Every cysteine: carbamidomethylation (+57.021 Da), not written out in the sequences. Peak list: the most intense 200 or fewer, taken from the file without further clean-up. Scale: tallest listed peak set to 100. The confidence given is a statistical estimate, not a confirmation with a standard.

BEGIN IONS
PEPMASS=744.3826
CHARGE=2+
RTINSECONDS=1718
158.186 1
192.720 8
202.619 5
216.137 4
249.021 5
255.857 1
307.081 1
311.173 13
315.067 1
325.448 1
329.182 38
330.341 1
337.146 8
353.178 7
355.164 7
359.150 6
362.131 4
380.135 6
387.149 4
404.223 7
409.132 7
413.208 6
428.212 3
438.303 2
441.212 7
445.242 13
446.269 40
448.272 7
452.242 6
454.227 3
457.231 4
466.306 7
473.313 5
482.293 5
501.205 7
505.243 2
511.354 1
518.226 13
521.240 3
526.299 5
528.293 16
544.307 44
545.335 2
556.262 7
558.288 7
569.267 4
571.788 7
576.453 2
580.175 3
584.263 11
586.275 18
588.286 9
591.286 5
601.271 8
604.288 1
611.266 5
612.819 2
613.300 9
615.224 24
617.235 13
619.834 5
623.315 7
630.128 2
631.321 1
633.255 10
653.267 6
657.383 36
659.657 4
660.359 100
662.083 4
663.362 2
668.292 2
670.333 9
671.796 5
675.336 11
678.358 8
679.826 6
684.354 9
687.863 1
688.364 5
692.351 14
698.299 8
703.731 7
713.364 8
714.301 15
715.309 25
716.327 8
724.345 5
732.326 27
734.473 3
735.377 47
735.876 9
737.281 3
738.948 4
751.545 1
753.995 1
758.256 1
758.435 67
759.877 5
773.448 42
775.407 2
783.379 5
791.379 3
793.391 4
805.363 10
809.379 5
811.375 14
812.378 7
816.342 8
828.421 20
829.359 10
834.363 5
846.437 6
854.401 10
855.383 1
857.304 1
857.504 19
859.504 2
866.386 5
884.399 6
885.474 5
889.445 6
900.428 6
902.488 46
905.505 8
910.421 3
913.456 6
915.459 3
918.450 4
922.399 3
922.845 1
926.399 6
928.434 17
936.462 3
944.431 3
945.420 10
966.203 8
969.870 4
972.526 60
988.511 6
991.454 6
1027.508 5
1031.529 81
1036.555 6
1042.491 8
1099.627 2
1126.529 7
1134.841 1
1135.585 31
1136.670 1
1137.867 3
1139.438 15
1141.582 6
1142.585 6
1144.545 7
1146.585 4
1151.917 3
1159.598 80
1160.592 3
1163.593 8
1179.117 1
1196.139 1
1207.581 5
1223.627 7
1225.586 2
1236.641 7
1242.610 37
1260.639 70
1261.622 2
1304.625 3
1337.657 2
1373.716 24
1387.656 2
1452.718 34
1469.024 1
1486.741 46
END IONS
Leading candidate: NLTQEEIDVSLAR 0.99
Theoretical neutral mass: 1486.7627 Da; Mass error: -8.1 ppm; Matched intensity: 42%; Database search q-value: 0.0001; Source protein: Peroxisomal membrane protein PEX14 (PDIGIT_LOCUS13495, A0A9W4URW5); Protein's organism: Periconia digitata; Measured neutral mass: 1486.751 Da; Order not fixed by the main ion series: S10-L11, A12-R13
Assigned peaks:
311.173	b3-18
329.182	b3
387.149	int. QEE
446.269	y4
457.231	b4
545.335	y5
558.288	a5
571.788	y10-17^2+
586.275	b5
660.359	y6
678.358	y12-18^2+
698.299	b6-17
715.309	b6
735.377	precursor-18^2+
735.876	precursor-18^2+ iso1
773.448	y7
811.375	b7-17
812.378	b7-17 iso1
828.421	b7
885.474	y8-17
902.488	y8
926.399	b8-17
1031.529	y9
1042.491	b9
1141.582	y10-18
1142.585	y10-18 iso1
1159.598	y10
1160.592	y10 iso1
1225.586	b11-17
1242.610	b11
1260.639	y11
1373.716	y12

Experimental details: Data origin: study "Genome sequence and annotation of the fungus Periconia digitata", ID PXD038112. Taxon: Periconia digitata. Sample conditions: strain: Y3 (CNCM I-4278); material: mycelium. Proteins were digested with trypsin. Data acquired on timsTOF Pro.